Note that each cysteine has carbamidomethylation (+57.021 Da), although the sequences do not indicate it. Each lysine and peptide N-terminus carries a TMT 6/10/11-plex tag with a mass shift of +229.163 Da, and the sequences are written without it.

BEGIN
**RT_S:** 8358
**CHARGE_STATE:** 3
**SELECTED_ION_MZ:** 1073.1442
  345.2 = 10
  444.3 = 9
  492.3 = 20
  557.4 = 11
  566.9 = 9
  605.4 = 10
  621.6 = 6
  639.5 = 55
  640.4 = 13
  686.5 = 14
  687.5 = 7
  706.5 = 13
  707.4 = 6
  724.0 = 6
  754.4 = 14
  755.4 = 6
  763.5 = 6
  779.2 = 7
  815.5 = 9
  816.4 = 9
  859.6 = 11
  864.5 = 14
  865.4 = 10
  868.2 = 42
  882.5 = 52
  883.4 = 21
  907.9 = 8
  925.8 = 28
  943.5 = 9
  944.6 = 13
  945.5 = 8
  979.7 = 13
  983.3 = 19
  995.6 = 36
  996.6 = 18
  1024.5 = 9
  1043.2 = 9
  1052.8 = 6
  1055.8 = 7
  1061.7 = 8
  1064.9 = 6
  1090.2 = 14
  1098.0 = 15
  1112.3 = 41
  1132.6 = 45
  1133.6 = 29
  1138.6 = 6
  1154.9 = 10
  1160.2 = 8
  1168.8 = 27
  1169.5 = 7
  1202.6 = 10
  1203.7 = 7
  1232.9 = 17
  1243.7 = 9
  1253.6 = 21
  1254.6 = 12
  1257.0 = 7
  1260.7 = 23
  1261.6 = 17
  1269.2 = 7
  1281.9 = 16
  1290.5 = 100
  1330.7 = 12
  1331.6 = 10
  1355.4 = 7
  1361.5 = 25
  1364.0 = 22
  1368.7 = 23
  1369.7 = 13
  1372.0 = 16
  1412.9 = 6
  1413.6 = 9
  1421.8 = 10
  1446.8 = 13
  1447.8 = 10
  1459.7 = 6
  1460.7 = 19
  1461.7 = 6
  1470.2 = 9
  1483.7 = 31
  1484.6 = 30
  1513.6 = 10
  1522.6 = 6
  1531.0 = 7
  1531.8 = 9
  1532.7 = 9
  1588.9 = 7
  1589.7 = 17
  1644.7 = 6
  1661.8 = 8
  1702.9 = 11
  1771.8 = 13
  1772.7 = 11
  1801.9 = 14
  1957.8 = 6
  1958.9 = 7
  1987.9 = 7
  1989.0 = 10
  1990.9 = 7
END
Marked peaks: 639.5 = y5, 754.4 = y6, 882.5 = y7, 995.6 = y8, 1132.6 = y9, 566.9 = y9++, 1260.7 = y10, 1446.8 = y11, 724.0 = y11++, 868.2 = y13++, 925.8 = y14++, 983.3 = y15++, 1364.0 = y22++, 492.3 = b2, 605.4 = b3, 706.5 = b4, 763.5 = b5, 864.5 = b6, 1024.5 = b7, 1138.6 = b8, 1253.6 = b9, 1368.7 = b10, 1483.7 = b11, 1771.8 = b13, 1957.8 = b14, 979.7 = b14++, 1112.3 = b16++, 1232.9 = b18++, 1290.5 = b19++, 1372.0 = b20++, 1243.7 = y10-NH3, 1168.8 = b17++ or y18-H2O++, 640.4 = y5 isotope, 707.4 = b4 isotope, 755.4 = y6 isotope, 883.4 = y7 isotope, 996.6 = y8 isotope, 1133.6 = y9 isotope, 1254.6 = b9 isotope, 1261.6 = y10 isotope, 1369.7 = b10 isotope, 1447.8 = y11 isotope, 1484.6 = b11 isotope, 1772.7 = b13 isotope, 1958.9 = b14 isotope
Best hit: FDLTGTCNDDDCQWQHIQDYTLSR (99%)
Chemical formula: C133[13C]4H202N37[15N]O48S2
Intensity explained: 64%
Backbone bonds with an ion: 18 of 23
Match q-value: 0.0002
Measured neutral mass: 3216.411 Da

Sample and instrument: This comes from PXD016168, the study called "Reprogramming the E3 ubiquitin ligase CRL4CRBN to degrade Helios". Sample organism: Homo sapiens. The digest was prepared with trypsin. Spectra were recorded on Orbitrap Fusion Lumos using CID fragmentation. Fragments were measured at unit resolution, so match them within 0.5 m/z.